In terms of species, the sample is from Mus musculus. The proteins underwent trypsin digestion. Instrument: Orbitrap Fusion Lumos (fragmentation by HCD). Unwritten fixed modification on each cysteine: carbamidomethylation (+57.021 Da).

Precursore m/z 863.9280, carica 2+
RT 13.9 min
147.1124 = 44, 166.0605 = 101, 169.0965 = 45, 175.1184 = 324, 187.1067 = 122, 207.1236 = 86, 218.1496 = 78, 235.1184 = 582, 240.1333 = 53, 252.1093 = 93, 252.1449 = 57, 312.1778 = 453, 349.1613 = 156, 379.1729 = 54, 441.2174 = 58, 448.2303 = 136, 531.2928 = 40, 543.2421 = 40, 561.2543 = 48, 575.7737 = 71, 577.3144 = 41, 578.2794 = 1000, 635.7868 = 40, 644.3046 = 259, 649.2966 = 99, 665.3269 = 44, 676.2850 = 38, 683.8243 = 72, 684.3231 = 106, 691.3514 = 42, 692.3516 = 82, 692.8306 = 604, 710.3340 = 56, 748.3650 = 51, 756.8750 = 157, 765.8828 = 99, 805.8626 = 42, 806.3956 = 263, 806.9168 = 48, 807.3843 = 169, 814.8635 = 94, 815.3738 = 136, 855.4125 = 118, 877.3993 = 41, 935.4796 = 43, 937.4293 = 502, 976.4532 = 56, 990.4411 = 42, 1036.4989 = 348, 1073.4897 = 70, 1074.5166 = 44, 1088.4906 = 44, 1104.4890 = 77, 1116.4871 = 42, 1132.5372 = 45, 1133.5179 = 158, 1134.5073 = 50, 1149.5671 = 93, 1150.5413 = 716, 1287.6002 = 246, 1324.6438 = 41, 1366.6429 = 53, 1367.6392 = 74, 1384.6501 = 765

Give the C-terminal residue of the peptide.
R = arginine.

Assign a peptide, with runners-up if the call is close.
DVKPHNVMIDHEHR
Match confidence: confident, 99%

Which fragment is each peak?
578.2794: y4+
1384.6501: y11+
1150.5413: y9+
692.8306: y11++
235.1184: int PH
937.4293: y7+
312.1778: y2+
1036.4989: y8+
175.1184: y1+
806.3956: y6+
644.3046: y10++
1287.6002: y10+
1133.5179: y9-NH3+
756.8750: y12++
349.1613: int PHN
448.2303: int PHNV
187.1067: a2+
855.4125: parent-NH3++
684.3231: y11-NH3++
252.1093: int HN
1149.5671: b10+
207.1236: int PH-CO
692.3516: int PHNVMI
1367.6392: y11-H2O+ isotope
683.8243: y11-H2O++
575.7737: y9++
441.2174: y3+
1366.6429: y11-H2O+
748.3650: y12-NH3++
561.2543: y4-NH3+
1132.5372: b10-NH3+
691.3514: b6+
577.3144: b5+
635.7868: y10-NH3++
676.2850: y5-NH3+

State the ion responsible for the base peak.
m/z: 578.2794 | Ion: y4+ | Description: the last 4 residues (HEHR), charge 1+

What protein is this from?
Casein kinase II subunit alpha (Csnk2a1, Q60737), residues 156 to 169.